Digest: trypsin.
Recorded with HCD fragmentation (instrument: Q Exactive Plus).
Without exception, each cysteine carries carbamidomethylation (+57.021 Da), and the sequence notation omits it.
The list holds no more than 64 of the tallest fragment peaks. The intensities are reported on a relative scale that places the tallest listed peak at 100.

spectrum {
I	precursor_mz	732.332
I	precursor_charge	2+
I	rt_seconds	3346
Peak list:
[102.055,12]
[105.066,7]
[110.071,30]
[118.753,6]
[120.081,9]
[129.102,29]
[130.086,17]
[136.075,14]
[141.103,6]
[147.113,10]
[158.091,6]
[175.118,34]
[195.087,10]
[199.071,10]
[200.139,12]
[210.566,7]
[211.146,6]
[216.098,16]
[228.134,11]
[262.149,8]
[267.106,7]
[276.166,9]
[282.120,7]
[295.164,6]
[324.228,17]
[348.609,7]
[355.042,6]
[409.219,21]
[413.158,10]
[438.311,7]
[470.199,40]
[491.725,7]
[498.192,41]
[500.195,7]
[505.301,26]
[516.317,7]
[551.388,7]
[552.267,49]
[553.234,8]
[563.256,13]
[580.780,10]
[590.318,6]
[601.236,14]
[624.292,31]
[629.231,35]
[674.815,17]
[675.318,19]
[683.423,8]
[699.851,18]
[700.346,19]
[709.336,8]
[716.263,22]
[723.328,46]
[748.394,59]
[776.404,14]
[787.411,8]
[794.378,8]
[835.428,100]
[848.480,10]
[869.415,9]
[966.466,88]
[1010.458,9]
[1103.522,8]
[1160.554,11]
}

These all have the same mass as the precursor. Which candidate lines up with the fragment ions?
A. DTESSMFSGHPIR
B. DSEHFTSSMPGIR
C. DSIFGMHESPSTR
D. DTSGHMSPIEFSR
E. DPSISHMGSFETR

DTSGHMSPIEFSR, listed as D.

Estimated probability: 99%
Identified fragments:
ion	m/z
immonium E	102.055
immonium H	110.071
immonium F	120.081
y(1)-NH3	158.091
y(1)	175.118
int GH	195.087
b(2)-H2O	199.071
y(2)	262.149
int SGH	282.120
y(3)	409.219
int SGHM	413.158
a(5)	470.199
b(5)	498.192
y(9)^2	552.267
y(10)^2	580.780
a(6)	601.236
y(11)^2	624.292
b(6)	629.231
y(12)^2	674.815
y(12)^2 iso1	675.318
b(7)	716.263
parent-H2O^2	723.328
y(6)	748.394
y(7)	835.428
y(8)	966.466
y(9)	1103.522
y(10)	1160.554